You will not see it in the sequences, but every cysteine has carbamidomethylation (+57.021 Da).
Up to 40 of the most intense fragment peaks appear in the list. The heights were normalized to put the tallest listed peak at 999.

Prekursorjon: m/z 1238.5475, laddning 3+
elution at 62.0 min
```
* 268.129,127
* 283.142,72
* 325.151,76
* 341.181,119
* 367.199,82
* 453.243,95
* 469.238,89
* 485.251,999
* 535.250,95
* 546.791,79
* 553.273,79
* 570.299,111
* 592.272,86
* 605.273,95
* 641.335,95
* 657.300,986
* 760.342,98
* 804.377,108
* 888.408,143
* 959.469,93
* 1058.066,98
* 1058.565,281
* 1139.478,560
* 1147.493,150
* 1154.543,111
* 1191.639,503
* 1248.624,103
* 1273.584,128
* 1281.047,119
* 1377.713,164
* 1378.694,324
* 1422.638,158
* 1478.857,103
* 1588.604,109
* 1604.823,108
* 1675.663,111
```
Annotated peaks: 268.129 is int GPP[+15.9949]; 283.142 is b3; 325.151 is int GPP[+15.9949]G; 341.181 is int PGVS; 485.251 is y3; 535.250 is int PP[+15.9949]GPP[+15.9949]G; 605.273 is b6; 657.300 is y5; 1139.478 is y9; 1154.543 is b13; 1588.604 is y14; 1675.663 is y15
Shortlist:
#1 GPQGHQGP[+15.9949]AGPPGPP[+15.9949]GPP[+15.9949]GPPGVSGGGYDFGYDGDFYR 0.10
#2 GPQGHQGP[+15.9949]AGPPGPP[+15.9949]GPPGPP[+15.9949]GVSGGGYDFGYDGDFYR 0.10
#3 GPQGHQGPAGPP[+15.9949]GP[+15.9949]P[+15.9949]GPPGPPGVSGGGYDFGYDGDFYR 0.10
Positional isomers that this scan does not fully resolve.

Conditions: Origin (species): Homo sapiens. Sample details: material: skin, forearm (sun-exposed); extract: insoluble ECM fraction (CNBr digest). The digest was prepared with trypsin. Spectra were acquired by HCD fragmentation; the instrument was LTQ Orbitrap Velos.